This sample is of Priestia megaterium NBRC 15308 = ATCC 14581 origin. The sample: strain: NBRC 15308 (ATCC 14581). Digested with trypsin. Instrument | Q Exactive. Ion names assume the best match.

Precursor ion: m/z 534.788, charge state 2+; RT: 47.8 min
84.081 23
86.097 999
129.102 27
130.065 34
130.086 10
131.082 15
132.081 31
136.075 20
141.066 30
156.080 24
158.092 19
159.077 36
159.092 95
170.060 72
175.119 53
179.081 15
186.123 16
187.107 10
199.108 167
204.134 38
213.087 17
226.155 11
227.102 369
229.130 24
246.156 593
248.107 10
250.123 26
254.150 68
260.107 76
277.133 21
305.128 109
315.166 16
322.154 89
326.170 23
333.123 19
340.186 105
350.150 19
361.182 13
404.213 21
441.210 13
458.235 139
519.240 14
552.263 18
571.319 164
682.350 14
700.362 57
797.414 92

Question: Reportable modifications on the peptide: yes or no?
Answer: No, none.

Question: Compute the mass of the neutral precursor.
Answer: Taking the proton mass 1.00728 off the m/z and then multiplying by 2 gives 1067.561 Da.

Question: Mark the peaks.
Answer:
y1: 175.119
y2: 246.156
y3: 361.182
y4: 458.235
y5: 571.319
y6: 700.362
y7: 797.414
b2: 159.077
y1-NH3: 158.092
y2-NH3: 229.130
y4-NH3: 441.210
y6-H2O: 682.350
b2-H2O: 141.066
b3-H2O: 254.150
a2: 131.082
int. PE-CO: 199.108
int. PD: 213.087
int. PE: 227.102
int. LPD: 326.170
int. IPE: 340.186
int. PELPD: 552.263
L/I immonium: 86.097

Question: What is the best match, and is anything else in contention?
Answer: ASIPELPDAR
Reliability: 0.99

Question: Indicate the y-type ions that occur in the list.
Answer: y1, y2, y3, y4, y5, y6 and y7.